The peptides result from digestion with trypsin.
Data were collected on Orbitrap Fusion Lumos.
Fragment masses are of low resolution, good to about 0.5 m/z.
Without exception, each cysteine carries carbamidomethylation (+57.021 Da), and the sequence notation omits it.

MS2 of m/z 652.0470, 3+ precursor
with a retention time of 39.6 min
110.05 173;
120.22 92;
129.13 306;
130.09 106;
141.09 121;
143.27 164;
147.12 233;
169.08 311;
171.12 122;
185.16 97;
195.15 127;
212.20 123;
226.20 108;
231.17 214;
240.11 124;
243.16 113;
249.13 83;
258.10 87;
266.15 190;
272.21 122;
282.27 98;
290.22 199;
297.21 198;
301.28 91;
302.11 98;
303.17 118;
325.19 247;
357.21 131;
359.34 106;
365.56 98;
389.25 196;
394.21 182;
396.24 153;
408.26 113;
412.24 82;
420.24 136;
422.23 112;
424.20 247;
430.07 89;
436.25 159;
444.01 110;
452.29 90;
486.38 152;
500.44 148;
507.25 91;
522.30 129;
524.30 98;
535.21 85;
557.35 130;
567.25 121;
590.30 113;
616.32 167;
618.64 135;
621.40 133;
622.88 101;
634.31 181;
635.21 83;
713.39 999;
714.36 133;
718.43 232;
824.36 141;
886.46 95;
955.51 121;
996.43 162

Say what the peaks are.
y1 +K (147.12), y2 +E(me) (290.22), y3 +V (389.25), y3^2+ (195.15), y6 +GGI (616.32), y7 +P (713.39), y7^2+ (357.21), y9 +NQ (955.51), b2 +KH (266.15), b3 +Q (394.21), b4 +K (522.30), b6 +PV (718.43), b7^2+ +P (408.26), b8 +A (886.46), b8^2+ (444.01), b9^2+ +L (500.44), b10^2+ +N (557.35), b11^2+ +Q (621.40), y1-H2O (129.13), b2-NH3 (249.13), H immonium (110.05), y7 isotope (714.36)

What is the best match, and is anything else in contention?
KHQKPVPALNQPGGIVE(me)K
Match confidence: 90%

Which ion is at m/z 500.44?
mz=500.44; ion=b9^2+; description=the first 9 residues (KHQKPVPAL), charge 2+